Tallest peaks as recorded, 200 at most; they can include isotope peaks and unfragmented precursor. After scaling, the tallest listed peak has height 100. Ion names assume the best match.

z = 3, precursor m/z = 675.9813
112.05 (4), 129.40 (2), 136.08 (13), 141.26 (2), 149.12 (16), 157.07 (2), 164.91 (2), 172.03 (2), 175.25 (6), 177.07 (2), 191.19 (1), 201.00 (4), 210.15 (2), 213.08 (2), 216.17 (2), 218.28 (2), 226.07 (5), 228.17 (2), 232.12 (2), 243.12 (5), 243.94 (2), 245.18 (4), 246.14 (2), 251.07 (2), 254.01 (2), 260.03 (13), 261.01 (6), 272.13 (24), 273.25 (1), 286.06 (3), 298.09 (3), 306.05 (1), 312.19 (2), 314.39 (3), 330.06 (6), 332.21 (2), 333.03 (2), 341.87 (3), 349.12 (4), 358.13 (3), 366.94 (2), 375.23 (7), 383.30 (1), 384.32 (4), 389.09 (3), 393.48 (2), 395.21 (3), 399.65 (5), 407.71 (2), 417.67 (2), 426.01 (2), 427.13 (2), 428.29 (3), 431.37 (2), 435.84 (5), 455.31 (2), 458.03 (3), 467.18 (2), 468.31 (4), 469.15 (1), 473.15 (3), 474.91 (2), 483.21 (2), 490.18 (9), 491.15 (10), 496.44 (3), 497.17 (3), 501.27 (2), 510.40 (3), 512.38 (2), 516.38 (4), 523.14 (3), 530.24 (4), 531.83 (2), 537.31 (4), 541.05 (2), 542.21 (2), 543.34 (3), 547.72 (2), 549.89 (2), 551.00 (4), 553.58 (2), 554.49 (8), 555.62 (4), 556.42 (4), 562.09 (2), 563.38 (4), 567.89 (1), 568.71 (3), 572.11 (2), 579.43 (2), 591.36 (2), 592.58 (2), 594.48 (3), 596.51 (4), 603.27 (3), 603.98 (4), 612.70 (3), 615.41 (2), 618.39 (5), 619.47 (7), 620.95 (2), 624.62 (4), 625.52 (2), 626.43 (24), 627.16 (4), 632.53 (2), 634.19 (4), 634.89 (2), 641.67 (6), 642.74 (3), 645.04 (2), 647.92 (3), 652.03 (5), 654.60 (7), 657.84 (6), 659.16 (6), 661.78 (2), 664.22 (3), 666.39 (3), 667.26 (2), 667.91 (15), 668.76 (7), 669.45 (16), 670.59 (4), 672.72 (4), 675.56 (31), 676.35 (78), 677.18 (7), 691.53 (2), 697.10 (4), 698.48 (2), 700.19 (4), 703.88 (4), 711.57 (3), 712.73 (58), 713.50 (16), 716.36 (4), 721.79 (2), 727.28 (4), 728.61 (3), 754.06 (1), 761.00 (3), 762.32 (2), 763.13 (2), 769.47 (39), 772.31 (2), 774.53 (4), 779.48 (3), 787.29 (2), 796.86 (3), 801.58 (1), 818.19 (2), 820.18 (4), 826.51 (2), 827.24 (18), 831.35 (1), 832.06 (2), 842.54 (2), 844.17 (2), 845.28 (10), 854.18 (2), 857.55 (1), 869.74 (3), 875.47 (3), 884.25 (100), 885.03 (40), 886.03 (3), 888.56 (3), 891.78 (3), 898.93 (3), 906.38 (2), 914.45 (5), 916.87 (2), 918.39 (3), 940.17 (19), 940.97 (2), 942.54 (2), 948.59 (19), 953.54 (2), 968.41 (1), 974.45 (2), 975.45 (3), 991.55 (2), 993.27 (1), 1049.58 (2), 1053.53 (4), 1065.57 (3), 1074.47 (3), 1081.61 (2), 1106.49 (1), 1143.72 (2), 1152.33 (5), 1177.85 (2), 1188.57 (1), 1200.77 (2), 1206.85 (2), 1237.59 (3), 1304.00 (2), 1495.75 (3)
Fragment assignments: [(175.25, "y1"), (272.13, "y2"), (626.43, "y5"), (712.73, "y13++"), (884.25, "y16++"), (260.03, "b2"), (375.23, "b3"), (490.18, "b4"), (603.27, "b5"), (787.29, "b7")]
Best candidate: MQDDISPERAGEAPQEPR
Probability: 0.99
Modifications: none
Error: -0.0 ppm
Backbone bonds with an ion: 8 of 17
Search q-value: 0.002
Source protein: tRNA pseudouridine synthase B (truB, A0AAX3W976)
Position in protein: 1-18
Observed mass: 2024.922 Da

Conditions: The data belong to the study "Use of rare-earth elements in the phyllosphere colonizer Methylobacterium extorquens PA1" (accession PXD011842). The sample was taken from Methylorubrum extorquens PA1. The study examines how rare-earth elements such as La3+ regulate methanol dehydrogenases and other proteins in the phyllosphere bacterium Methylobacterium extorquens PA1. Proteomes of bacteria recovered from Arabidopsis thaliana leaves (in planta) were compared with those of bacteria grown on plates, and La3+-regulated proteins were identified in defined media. Conditions of this sample: strain: PA1; material: bacterial cells. Protease: trypsin. The peptide ions were fragmented by HCD; the mass spectrometer was Orbitrap Fusion. The fragment scans are low resolution (about ±0.5 m/z).